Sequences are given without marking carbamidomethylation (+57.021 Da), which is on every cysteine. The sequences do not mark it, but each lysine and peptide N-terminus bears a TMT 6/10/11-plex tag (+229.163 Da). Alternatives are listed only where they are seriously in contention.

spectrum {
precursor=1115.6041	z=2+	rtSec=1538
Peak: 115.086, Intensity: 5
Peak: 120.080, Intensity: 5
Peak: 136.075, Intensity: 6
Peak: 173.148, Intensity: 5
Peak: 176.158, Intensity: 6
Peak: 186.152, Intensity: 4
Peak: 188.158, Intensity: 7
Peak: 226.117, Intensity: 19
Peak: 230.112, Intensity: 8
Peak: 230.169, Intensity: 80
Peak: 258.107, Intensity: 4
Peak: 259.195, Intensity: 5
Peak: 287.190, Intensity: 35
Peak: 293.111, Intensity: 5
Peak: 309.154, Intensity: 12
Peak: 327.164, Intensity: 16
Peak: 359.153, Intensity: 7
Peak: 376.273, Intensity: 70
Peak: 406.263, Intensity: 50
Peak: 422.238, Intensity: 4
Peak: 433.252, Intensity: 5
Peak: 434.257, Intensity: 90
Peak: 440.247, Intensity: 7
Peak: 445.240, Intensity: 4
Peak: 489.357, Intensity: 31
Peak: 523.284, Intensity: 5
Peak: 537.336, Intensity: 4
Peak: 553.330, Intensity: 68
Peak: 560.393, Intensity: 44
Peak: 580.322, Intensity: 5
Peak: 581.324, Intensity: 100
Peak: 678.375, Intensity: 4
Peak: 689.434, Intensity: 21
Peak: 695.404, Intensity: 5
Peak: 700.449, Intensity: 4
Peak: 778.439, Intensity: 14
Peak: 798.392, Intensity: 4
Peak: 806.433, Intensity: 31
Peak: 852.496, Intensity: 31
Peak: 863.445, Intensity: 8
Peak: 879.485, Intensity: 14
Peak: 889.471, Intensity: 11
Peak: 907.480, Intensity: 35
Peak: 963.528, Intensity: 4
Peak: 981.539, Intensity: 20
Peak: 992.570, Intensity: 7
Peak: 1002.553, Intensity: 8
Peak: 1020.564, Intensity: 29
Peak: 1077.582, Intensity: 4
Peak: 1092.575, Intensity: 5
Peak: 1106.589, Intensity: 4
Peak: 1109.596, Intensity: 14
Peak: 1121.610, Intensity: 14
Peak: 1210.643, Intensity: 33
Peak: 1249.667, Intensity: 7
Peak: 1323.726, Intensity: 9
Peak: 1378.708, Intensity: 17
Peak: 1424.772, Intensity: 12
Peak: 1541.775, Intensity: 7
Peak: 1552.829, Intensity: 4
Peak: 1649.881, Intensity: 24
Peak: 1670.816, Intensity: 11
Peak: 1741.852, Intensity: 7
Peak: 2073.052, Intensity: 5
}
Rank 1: GFFPQTITQEYEAIK
Conf.: 99%
Elemental formula: C99[13C]8H162N20[15N]2O29 | Calculated monoisotopic mass: 2229.2087 Da | Bond coverage: 14 of 14 | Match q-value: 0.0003 | Neutral mass: 2229.194 Da | Stretches of unproven order: none
Labelled peaks: b3 (581.324) | b2 (434.257) | whole tag (230.169) | y1 (376.273) | a3 (553.330) | a2 (406.263) | y3 (560.393) | b1 (287.190) | b6 (907.480) | y8 (1210.643) | y5 (852.496) | y2 (489.357) | b5 (806.433) | b7 (1020.564) | y12 (1649.881) | y4 (689.434) | y6 (981.539) | int PQ (226.117) | b10 (1378.708) | int PQT (327.164) | a5 (778.439) | b8 (1121.610) | y7 (1109.596) | a6 (879.485) | int PQT-H2O (309.154) | y10 (1424.772) | b12 (1670.816) | b6-H2O (889.471) | y9 (1323.726) | b7-H2O (1002.553) | int QT (230.112) | int TQE (359.153) | b9 (1249.667) | b13 (1741.852) | b11 (1541.775) | a7 (992.570) | int PQTI (440.247) | imm(Y) (136.075) | y7-NH3 (1092.575) | imm(F) (120.080) | int EY (293.111) | a1 (259.195) | precursor-H2O^2+ (1106.589) | y11 (1552.829) | b4 (678.375) | y6-H2O (963.528) | int QE (258.107)

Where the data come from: Cleavage enzyme: trypsin. Tandem mass spectra were obtained by HCD.